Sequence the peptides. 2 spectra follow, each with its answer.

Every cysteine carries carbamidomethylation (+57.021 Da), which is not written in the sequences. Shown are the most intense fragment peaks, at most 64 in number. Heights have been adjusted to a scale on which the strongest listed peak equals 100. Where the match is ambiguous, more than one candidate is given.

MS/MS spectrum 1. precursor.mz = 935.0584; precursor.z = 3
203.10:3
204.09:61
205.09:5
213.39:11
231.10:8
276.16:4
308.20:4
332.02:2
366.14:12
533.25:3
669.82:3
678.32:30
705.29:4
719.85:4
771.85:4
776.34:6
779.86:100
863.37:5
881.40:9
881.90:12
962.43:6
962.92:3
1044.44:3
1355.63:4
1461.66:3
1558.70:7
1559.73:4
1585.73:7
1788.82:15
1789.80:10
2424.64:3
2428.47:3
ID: TEPPLN(HexNAc2Hex5)ASAGDQEEK as its M+1 isotope
ID confidence: 0.90
Molecular formula: C111H180N20O63 | Share of listed intensity explained: 45% | Protein's organism: Rattus norvegicus
Peak assignments:
ion	m/z
HexNAc oxonium	204.09
y13 2+	678.32
Y1	1788.82
HexHexNAc oxonium	366.14
b2	231.10
Y0	1585.73
y7	776.34
y8	863.37
y13	1355.63
y2	276.16
y3 2+	203.10
y13-NH3 2+	669.82
y4	533.25

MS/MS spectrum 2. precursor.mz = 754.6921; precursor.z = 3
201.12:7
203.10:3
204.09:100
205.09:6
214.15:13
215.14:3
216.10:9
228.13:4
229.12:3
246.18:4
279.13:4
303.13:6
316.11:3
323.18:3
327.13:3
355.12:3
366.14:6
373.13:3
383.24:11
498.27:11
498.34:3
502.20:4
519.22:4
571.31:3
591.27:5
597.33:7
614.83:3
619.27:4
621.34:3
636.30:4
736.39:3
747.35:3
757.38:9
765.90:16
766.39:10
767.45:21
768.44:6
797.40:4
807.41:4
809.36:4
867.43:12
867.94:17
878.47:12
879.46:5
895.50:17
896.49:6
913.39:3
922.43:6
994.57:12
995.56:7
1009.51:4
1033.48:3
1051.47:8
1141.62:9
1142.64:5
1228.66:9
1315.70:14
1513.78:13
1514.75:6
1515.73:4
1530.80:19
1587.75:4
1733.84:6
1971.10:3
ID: TN(HexNAc2Hex2)SSFVQGLVDHVK as its M+1 isotope
ID confidence: 0.90
Molecular formula: C95H153N21O42 | Share of listed intensity explained: 61% | Protein's organism: Rattus norvegicus
Peak assignments:
ion	m/z
HexNAc oxonium	204.09
y7	767.45
Y0	1530.80
y8	895.50
Y0 2+	765.90
y12	1315.70
y9	994.57
Y1 2+	867.43
y8-NH3	878.47
y3	383.24
y4	498.27
y10	1141.62
b2	216.10
y11	1228.66
y5	597.33
b3	303.13
Y1	1733.84
HexHexNAc oxonium	366.14
b5-H2O	519.22
y2	246.18
b6-NH3	619.27
b6	636.30
y11 2+	614.83
b4-NH3	373.13

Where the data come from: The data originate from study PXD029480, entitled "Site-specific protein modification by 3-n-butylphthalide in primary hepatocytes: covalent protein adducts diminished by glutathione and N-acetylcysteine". Organism(s): Rattus norvegicus. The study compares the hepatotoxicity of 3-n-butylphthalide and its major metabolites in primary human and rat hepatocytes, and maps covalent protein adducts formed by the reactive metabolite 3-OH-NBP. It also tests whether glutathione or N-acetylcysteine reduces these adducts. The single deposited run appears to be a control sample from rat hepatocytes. Enzymatic digestion was performed using trypsin. Acquisition was done on Q Exactive HF-X.